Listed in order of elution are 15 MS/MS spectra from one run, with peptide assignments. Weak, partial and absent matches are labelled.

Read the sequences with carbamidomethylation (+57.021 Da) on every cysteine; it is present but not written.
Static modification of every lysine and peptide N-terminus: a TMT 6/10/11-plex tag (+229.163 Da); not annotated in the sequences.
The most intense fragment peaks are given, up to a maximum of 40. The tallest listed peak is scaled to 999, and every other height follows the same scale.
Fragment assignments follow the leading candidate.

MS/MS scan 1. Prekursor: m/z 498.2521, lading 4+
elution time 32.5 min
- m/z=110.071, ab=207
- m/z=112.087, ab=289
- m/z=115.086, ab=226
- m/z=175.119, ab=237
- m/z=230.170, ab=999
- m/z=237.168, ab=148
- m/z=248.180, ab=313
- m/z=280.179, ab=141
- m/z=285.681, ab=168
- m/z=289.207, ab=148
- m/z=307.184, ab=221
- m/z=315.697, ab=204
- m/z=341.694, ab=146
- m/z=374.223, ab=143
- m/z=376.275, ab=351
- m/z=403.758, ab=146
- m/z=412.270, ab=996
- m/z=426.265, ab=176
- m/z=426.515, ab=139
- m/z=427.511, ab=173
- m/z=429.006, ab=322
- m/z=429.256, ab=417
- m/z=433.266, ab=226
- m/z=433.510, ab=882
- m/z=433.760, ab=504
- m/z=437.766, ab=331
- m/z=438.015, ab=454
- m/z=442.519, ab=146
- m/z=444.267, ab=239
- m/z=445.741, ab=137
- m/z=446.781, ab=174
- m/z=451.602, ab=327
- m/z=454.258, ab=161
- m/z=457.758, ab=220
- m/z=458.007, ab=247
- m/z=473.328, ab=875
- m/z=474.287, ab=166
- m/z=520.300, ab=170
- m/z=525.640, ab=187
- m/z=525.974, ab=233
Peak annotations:
imm. R-NH3: 112.087
whole tag: 230.170
y2^2+: 237.168
a1: 289.207
b2: 374.223
y1: 376.275
y5-NH3^2+: 403.758
y5^2+: 412.270
y6-H3PO4^2+: 446.781
y2: 473.328
Top candidate: SGM[Oxidation]RS[Phospho]RS[Phospho]PPRPK
Probability correct: 60%
Competing matches: S[Phospho]GM[Oxidation]RSRS[Phospho]PPRPK (confidence 30%)
Positional isomers that this scan does not fully resolve.
Protein: Splicing factor Cactin (CACTIN, Q8WUQ7) | Protein's organism: Homo sapiens

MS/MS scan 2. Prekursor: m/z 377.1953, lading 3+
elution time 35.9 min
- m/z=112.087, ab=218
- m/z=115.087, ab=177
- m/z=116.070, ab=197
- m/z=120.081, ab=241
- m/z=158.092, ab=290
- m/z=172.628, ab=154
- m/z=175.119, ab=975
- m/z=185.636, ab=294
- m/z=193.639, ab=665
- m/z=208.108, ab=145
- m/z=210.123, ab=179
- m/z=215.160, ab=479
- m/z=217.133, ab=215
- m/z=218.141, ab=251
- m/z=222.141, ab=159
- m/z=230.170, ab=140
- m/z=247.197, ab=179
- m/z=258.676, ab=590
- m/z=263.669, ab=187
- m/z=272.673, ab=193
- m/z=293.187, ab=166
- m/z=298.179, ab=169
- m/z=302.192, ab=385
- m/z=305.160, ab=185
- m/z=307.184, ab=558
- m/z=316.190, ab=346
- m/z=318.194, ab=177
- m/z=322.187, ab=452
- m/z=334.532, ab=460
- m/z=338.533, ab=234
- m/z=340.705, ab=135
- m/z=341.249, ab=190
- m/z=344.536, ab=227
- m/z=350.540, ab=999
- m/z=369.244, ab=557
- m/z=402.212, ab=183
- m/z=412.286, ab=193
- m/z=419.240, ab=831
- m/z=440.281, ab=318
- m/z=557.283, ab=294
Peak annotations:
imm. R-NH3: 112.087
imm. F: 120.081
y1-NH3: 158.092
y1: 175.119
b1^2+: 193.639
y3^2+: 210.123
whole tag: 230.170
b3-H2O^2+: 263.669
b3^2+: 272.673
y2-NH3: 305.160
b4-H3PO4^2+: 307.184
y2: 322.187
parent-H3PO4^3+: 344.536
y3-NH3: 402.212
y3: 419.240
b2-NH3: 440.281
Top candidate: RASS[Phospho]PFR
Probability correct: 80%
Competing matches: RAS[Phospho]SPFR (confidence 15%)
Positional isomers that this scan does not fully resolve.
Protein: Nucleolar and coiled-body phosphoprotein 1 (NOLC1, Q14978) | Protein's organism: Homo sapiens

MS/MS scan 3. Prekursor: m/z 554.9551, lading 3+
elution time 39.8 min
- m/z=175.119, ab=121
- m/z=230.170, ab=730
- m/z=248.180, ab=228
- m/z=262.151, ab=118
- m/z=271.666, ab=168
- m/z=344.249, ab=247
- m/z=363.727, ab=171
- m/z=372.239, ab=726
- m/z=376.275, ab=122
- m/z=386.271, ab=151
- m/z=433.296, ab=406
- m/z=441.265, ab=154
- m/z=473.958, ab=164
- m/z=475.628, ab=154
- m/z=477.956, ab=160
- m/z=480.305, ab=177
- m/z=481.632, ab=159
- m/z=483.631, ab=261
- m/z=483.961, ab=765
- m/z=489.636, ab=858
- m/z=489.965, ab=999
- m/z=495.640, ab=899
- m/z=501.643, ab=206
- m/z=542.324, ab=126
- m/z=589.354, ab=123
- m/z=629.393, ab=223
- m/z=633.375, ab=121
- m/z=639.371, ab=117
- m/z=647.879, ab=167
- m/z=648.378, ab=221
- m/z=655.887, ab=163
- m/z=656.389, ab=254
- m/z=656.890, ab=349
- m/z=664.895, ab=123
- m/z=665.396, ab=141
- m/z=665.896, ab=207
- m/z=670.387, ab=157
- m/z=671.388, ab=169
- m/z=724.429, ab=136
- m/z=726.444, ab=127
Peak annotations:
whole tag: 230.170
b3-H3PO4^2+: 271.666
y5-NH3^2+: 363.727
y5^2+: 372.239
y1: 376.275
b1: 386.271
y2: 433.296
b3-H3PO4: 542.324
y4-NH3: 629.393
y5-NH3: 726.444
Top candidate: RSS[Phospho]LS[Phospho]PGRGK
Probability correct: 65%
Competing matches: RS[Phospho]SLS[Phospho]PGRGK (confidence 35%)
Positional isomers that this scan does not fully resolve.
Protein: Probable ATP-dependent RNA helicase DDX23 (DDX23, Q9BUQ8) | Protein's organism: Homo sapiens

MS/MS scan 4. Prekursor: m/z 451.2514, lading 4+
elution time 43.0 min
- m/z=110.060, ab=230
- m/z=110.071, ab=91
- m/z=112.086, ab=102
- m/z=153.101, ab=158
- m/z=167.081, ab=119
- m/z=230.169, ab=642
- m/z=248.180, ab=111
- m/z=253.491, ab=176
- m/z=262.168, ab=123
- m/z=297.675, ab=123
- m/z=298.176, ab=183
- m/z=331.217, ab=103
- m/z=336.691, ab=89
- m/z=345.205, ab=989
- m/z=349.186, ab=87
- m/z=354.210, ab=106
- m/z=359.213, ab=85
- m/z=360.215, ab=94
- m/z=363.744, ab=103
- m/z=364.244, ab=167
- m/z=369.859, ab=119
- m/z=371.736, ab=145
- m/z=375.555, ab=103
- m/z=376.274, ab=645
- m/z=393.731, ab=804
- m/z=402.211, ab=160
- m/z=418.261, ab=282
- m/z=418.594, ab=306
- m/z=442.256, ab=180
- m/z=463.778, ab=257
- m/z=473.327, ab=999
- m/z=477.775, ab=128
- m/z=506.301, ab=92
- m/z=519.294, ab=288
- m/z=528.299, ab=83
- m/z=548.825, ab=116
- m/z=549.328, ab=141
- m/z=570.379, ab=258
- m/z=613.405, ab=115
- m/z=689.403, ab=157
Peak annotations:
whole tag: 230.169
b1: 331.217
y1: 376.274
y2: 473.327
y3: 570.379
Top candidate: TKS[Phospho]PS[Phospho]LPPK
Probability correct: 90%
Competing matches: T[Phospho]KS[Phospho]PSLPPK (confidence 5%)
Positional isomers that this scan does not fully resolve.
Mass error: +0.3 ppm | Protein: ETS domain-containing protein Elk-3 (ELK3, P41970) | Protein's organism: Homo sapiens

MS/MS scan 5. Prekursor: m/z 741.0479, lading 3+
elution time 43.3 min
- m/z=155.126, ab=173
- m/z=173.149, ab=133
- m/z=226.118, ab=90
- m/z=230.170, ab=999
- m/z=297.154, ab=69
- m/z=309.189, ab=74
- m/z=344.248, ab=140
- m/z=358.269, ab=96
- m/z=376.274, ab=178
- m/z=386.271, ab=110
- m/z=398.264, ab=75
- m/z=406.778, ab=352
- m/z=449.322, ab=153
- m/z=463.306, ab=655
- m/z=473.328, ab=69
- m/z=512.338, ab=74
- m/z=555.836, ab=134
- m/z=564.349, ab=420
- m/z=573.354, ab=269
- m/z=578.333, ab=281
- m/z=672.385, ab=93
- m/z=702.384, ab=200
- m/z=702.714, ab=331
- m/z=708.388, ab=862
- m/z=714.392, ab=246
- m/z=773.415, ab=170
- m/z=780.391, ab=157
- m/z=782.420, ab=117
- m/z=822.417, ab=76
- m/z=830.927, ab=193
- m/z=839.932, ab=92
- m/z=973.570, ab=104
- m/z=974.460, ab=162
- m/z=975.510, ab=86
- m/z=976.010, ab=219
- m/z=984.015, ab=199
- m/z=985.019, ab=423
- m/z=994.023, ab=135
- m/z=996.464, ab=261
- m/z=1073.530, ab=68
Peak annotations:
whole tag: 230.170
y1: 376.274
b1: 386.271
b3-H3PO4^2+: 406.778
y2: 463.306
b6-H3PO4^2+: 564.349
y3: 578.333
b8-H3PO4^2+: 672.385
parent-H3PO4^3+: 708.388
b10-H3PO4^2+: 773.415
y5: 780.391
b11-H3PO4^2+: 830.927
y7: 996.464
Top candidate: RKS[Phospho]LSDSESDDSK
Probability correct: 90%
Competing matches: RKSLS[Phospho]DSESDDSK (confidence 5%)
Positional isomers that this scan does not fully resolve.
Mass error: -1.1 ppm | Protein: Chromobox protein homolog 3 (CBX3, Q13185) | Protein's organism: Homo sapiens

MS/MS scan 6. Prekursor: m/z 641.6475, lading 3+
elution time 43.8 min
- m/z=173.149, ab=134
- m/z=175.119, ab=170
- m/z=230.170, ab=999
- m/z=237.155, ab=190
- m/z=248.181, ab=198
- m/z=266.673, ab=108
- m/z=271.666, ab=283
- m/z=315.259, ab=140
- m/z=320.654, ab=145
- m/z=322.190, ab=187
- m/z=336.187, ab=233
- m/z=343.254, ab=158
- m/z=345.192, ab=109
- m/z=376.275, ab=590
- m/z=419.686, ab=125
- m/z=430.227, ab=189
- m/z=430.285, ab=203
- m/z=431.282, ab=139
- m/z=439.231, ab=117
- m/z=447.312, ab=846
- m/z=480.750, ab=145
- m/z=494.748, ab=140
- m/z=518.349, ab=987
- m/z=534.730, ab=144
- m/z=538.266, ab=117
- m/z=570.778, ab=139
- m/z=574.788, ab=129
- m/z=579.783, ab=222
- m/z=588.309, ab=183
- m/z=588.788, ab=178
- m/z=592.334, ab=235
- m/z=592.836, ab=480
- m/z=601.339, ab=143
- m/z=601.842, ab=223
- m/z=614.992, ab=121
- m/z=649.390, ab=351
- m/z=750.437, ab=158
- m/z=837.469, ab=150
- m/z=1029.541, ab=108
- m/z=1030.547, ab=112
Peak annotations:
whole tag: 230.170
b2^2+: 237.155
b3-H3PO4^2+: 271.666
b3^2+: 320.654
b4-H3PO4^2+: 336.187
y1: 376.275
b5-H2O^2+: 419.686
y2-NH3: 430.285
y2: 447.312
b7-H3PO4^2+: 494.748
y3: 518.349
b7-H2O^2+: 534.730
b8-H3PO4^2+: 538.266
b9-H3PO4^2+: 588.788
y4: 649.390
y5: 750.437
y6: 837.469
Top candidate: SRS[Phospho]ESETSTMAAK
Probability correct: 70%
Competing matches: S[Phospho]RSESETSTMAAK (confidence 15%)
Positional isomers that this scan does not fully resolve.
Protein: Protein ARK2N (ARK2N, Q96B23) | Protein's organism: Homo sapiens

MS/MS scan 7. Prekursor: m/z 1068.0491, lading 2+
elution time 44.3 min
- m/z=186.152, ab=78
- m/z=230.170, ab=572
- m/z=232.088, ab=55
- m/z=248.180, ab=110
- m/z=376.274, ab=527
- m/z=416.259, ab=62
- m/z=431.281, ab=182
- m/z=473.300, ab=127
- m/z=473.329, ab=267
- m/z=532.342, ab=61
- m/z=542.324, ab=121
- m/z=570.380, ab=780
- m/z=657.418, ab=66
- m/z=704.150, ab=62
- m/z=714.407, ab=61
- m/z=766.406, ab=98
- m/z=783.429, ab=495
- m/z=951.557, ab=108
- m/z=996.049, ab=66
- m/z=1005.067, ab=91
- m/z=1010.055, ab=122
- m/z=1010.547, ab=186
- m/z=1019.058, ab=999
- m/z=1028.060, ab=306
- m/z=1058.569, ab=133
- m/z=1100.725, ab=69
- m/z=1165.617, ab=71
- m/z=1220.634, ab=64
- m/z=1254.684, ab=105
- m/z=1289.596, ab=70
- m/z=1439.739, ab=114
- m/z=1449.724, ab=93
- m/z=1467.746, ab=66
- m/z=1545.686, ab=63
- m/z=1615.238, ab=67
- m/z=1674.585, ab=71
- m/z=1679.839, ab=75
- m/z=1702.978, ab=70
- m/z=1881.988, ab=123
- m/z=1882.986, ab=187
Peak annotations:
whole tag: 230.170
y1: 376.274
b2: 473.300
y2: 473.329
a3: 532.342
b3-H2O: 542.324
y3: 570.380
y4: 657.418
b5: 714.407
b6-H3PO4: 783.429
parent-H3PO4^2+: 1019.058
y9: 1058.569
b10-H3PO4: 1165.617
y11: 1254.684
b14-H3PO4: 1467.746
Top candidate: SRSPGS[Phospho]PVGEGTGSPPK
Probability correct: 90%
Competing matches: SRS[Phospho]PGSPVGEGTGSPPK (confidence 5%)
Positional isomers that this scan does not fully resolve.
Mass error: +0.5 ppm | Protein: Alpha-adducin (ADD1, P35611) | Protein's organism: Homo sapiens

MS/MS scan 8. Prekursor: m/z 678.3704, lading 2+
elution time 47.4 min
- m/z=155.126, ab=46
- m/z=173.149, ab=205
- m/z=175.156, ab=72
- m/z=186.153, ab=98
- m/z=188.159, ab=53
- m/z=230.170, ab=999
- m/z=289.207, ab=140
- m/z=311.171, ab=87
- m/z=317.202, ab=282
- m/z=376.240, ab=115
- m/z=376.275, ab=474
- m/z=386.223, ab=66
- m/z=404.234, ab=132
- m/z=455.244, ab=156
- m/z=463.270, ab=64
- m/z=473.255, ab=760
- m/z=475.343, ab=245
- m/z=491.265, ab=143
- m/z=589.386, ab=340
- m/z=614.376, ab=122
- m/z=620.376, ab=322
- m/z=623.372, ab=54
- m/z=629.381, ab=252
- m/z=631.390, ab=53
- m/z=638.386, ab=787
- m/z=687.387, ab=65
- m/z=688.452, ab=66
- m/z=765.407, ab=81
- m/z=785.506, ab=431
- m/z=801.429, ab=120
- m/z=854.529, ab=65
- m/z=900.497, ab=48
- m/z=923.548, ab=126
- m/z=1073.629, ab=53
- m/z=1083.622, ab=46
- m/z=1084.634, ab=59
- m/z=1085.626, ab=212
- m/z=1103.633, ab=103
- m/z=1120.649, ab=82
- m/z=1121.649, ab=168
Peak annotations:
whole tag: 230.170
a1: 289.207
int. PVN: 311.171
b1: 317.202
a2: 376.240
y1: 376.275
b2-H2O: 386.223
b2: 404.234
b3-H3PO4: 473.255
y2: 475.343
y3: 589.386
parent-H3PO4^2+: 629.381
y4: 688.452
y5: 785.506
y6-H3PO4: 854.529
Top candidate: SSS[Phospho]PVNVK
Probability correct: 99%
Competing matches: n/a
Mass error: -0.1 ppm | Protein: Heterogeneous nuclear ribonucleoprotein U (HNRNPU, Q00839) | Protein's organism: Homo sapiens

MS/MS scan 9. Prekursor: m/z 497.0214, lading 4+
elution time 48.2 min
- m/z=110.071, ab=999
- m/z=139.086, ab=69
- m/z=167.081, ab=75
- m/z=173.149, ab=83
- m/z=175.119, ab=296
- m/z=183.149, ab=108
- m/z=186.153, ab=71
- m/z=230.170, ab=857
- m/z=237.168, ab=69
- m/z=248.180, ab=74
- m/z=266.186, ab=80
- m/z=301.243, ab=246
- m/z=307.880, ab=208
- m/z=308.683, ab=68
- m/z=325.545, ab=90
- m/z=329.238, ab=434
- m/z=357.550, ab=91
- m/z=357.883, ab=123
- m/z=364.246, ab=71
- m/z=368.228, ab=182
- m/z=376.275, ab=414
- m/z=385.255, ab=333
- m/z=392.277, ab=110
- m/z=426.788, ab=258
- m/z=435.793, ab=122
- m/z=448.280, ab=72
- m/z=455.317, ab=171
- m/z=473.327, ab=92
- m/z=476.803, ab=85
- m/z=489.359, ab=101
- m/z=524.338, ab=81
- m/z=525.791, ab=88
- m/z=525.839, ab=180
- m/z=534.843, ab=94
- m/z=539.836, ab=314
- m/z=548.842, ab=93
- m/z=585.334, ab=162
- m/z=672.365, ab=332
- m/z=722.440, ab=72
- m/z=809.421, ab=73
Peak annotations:
imm. H: 110.071
y1: 175.119
whole tag: 230.170
a1: 301.243
b1: 329.238
y3-NH3: 368.228
y3: 385.255
b3^2+: 392.277
b4-H3PO4^2+: 426.788
int. PK: 455.317
b6-H3PO4^2+: 539.836
y5: 585.334
y6: 672.365
y7: 809.421
Top candidate: VPKS[Phospho]PEHSAEPIR
Probability correct: 99%
Competing matches: n/a
Mass error: +0.8 ppm | Protein: Kinase D-interacting substrate of 220 kDa (KIDINS220, Q9ULH0) | Protein's organism: Homo sapiens

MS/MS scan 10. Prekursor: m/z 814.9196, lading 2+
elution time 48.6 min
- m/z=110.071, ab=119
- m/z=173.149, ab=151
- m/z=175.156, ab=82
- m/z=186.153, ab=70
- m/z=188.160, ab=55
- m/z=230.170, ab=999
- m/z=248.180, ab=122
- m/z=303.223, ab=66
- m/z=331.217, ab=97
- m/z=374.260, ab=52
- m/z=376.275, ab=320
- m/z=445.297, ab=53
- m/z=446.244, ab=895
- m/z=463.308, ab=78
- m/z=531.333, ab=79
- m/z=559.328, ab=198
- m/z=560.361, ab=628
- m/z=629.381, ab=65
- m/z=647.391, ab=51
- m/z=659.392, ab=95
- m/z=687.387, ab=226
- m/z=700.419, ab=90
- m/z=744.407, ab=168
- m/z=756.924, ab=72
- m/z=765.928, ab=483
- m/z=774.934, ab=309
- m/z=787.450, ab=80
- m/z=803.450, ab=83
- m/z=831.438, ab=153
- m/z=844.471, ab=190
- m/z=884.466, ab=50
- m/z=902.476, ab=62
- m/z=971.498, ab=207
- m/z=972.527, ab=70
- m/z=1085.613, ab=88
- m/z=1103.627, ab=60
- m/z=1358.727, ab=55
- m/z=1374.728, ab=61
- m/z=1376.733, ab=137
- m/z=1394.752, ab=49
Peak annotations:
whole tag: 230.170
a1: 303.223
b1: 331.217
y1: 376.275
y2-H2O: 445.297
b2: 446.244
y2: 463.308
a3: 531.333
b3: 559.328
y3: 560.361
y4-H3PO4: 629.381
a4: 659.392
b4: 687.387
y5-H3PO4: 700.419
b5: 744.407
parent-H3PO4^2+: 765.928
y6-H3PO4: 787.450
a6: 803.450
b6: 831.438
y7-H3PO4: 844.471
b7-H2O: 884.466
b7: 902.476
b8-H3PO4: 971.498
y8-H3PO4: 972.527
y9-H3PO4: 1085.613
Top candidate: TDLQGSAS[Phospho]PSK
Probability correct: 99%
Competing matches: n/a
Mass error: +1.4 ppm | Protein: Phosphofurin acidic cluster sorting protein 1 (PACS1, Q6VY07) | Protein's organism: Homo sapiens

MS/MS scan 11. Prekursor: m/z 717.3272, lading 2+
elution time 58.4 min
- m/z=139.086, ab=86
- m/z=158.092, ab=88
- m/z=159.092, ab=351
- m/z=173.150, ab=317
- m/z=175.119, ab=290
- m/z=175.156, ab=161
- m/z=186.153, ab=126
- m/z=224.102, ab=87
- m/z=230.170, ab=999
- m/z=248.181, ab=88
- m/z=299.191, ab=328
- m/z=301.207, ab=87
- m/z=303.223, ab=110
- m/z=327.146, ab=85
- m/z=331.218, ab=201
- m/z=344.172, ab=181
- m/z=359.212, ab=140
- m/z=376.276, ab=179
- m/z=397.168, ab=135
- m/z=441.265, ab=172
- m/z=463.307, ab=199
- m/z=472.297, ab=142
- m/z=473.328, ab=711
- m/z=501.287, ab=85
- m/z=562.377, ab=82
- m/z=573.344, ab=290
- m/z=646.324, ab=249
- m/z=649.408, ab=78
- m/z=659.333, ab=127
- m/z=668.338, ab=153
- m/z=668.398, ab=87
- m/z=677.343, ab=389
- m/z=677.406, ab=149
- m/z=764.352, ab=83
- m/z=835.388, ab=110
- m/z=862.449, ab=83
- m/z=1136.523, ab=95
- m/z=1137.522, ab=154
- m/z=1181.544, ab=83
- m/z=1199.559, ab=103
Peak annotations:
y1-NH3: 158.092
imm. W: 159.092
y1: 175.119
whole tag: 230.170
a1: 303.223
b1: 331.218
y2-NH3: 344.172
b3-H3PO4: 501.287
parent-H3PO4^2+: 668.338
y7: 764.352
y8: 835.388
Top candidate: TTS[Phospho]AGTGGMWR
Probability correct: 55%
Competing matches: TT[Phospho]SAGTGGMWR (confidence 35%)
Positional isomers that this scan does not fully resolve.
Protein: Protein transport protein Sec61 subunit beta (SEC61B, P60468) | Protein's organism: Homo sapiens

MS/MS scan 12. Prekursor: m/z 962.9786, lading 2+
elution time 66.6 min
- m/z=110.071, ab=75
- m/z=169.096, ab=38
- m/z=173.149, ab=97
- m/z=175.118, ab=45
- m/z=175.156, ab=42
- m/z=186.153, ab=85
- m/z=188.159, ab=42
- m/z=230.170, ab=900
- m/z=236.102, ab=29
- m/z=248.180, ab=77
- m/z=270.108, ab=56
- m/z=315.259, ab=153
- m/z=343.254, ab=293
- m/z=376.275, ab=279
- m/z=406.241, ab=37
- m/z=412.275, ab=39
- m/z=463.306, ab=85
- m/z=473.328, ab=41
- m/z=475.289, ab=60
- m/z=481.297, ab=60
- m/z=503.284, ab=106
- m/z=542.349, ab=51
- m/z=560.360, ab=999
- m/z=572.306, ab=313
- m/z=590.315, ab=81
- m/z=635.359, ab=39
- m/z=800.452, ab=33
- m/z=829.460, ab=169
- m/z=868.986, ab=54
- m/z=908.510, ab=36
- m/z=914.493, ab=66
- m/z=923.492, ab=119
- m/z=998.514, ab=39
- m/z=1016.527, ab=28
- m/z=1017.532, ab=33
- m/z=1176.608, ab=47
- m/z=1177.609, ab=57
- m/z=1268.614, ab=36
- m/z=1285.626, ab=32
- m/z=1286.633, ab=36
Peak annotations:
whole tag: 230.170
int. PGD: 270.108
a1: 315.259
b1: 343.254
y1: 376.275
y2: 463.306
a2: 475.289
b2: 503.284
y3-H2O: 542.349
y3: 560.360
b3-H2O: 572.306
b3: 590.315
b5: 800.452
y6: 829.460
b7-H3PO4: 998.514
Top candidate: LCSPLS[Phospho]EPGDPSK
Probability correct: 95%
Competing matches: n/a
Mass error: +0.4 ppm | Protein: Zinc finger protein 318 (ZNF318, Q5VUA4) | Protein's organism: Homo sapiens

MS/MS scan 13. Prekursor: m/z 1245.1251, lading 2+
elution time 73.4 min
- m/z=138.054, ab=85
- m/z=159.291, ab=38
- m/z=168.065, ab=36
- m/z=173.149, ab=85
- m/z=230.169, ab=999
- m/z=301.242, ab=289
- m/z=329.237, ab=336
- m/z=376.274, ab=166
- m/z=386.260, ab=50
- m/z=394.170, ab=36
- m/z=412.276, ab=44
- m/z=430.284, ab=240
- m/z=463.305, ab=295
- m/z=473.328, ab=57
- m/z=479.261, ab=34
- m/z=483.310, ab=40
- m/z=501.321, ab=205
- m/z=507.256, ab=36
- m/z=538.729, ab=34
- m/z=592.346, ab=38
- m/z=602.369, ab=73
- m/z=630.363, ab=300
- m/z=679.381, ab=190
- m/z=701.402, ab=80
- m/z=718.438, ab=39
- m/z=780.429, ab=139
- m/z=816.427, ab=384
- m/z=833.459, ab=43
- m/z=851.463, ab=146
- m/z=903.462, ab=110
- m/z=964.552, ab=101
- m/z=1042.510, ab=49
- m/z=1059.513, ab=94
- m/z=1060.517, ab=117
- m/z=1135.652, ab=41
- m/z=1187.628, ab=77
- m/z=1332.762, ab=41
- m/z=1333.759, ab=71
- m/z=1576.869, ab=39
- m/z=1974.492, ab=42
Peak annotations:
whole tag: 230.169
a1: 301.242
b1: 329.237
y1: 376.274
b2-H2O: 412.276
b2: 430.284
y2: 463.305
a3: 473.328
b3-H2O: 483.310
b3: 501.321
y3: 592.346
a4: 602.369
b4: 630.363
y4: 679.381
b5: 701.402
y5: 780.429
b6: 816.427
y6-H2O: 833.459
y6: 851.463
b7: 903.462
y7: 964.552
b9-H3PO4: 1059.513
b9-H3PO4 isotope: 1060.517
y11: 1332.762
Top candidate: VTAEADSSS[Phospho]PTGILATSESK
Probability correct: 75%
Competing matches: VTAEADSS[Phospho]SPTGILATSESK (confidence 25%)
Positional isomers that this scan does not fully resolve.
Protein: Shootin-1 (SHTN1, A0MZ66) | Protein's organism: Homo sapiens

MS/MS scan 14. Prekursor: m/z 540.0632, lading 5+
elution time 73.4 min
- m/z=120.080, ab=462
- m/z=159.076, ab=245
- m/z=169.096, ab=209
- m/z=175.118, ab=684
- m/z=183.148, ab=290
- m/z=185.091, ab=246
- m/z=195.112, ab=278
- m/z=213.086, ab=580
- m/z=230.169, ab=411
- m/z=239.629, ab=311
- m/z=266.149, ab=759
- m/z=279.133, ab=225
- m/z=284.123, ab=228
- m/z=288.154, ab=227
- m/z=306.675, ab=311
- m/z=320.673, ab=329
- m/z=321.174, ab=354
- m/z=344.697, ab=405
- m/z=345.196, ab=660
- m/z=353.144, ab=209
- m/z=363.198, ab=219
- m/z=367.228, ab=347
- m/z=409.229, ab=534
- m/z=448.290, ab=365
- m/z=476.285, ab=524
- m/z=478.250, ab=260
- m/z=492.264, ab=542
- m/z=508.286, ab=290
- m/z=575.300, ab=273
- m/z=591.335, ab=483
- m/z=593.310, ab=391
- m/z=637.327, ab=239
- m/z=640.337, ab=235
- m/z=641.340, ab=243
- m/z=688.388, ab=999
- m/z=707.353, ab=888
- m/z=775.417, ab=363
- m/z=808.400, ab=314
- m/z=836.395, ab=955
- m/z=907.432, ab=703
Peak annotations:
imm. F: 120.080
int. AS: 159.076
int. AP: 169.096
y1: 175.118
int. SP: 185.091
int. PP: 195.112
int. PD: 213.086
whole tag: 230.169
y4-H3PO4^2+: 239.629
int. APP: 266.149
int. PDA: 284.123
y6-H3PO4^2+: 344.697
b1: 345.196
y3: 409.229
int. PPAPL: 476.285
y4-H3PO4: 478.250
b2: 492.264
b3-H2O: 575.300
y5-H3PO4: 591.335
b3: 593.310
y6-H3PO4: 688.388
b4: 707.353
y7-H3PO4: 775.417
a5: 808.400
b5: 836.395
b6: 907.432
Top candidate: DFTNEAPPAPLPDASASPLS[Phospho]PHR
Probability correct: 99%
Competing matches: n/a
Mass error: -1.8 ppm | Protein: Myosin phosphatase Rho-interacting protein (MPRIP, Q6WCQ1) | Protein's organism: Homo sapiens

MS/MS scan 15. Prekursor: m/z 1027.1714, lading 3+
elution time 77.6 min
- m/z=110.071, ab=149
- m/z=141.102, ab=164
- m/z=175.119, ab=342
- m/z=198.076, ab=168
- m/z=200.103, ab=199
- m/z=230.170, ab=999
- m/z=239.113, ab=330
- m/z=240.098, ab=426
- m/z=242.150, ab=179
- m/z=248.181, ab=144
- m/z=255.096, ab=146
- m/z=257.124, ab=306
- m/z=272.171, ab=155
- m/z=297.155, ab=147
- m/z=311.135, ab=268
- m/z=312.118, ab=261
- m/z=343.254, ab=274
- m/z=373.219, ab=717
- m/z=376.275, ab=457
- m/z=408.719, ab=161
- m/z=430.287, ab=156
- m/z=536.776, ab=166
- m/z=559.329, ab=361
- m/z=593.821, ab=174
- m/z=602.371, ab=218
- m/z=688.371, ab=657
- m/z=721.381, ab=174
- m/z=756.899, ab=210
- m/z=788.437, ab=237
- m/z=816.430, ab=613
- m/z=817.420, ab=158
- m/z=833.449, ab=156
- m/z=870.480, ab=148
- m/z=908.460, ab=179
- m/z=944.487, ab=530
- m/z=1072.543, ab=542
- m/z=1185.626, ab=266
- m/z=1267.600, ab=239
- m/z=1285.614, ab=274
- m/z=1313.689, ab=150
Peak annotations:
y1: 175.119
int. QA: 200.103
whole tag: 230.170
int. QL: 242.150
int. QQ: 257.124
int. PAQ: 297.155
b1: 343.254
y3: 373.219
b2: 430.287
b3: 559.329
b4: 688.371
a5: 788.437
b5: 816.430
b6: 944.487
b7: 1072.543
b8: 1185.626
y13-H3PO4: 1285.614
b9: 1313.689
Top candidate: ISEEQQQLQQALAPAQASSNSST[Phospho]PTR
Probability correct: 45%
Competing matches: ISEEQQQLQQALAPAQAS[Phospho]SNSSTPTR (confidence 10%); ISEEQQQLQQALAPAQASS[Phospho]NSSTPTR (confidence 10%); ISEEQQQLQQALAPAQASSNSS[Phospho]TPTR (confidence 10%)
Positional isomers that this scan does not fully resolve.

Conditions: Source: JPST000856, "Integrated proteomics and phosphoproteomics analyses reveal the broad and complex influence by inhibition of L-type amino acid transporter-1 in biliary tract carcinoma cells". The origin of the sample is Homo sapiens. Digested with trypsin. MS instrument: Q Exactive.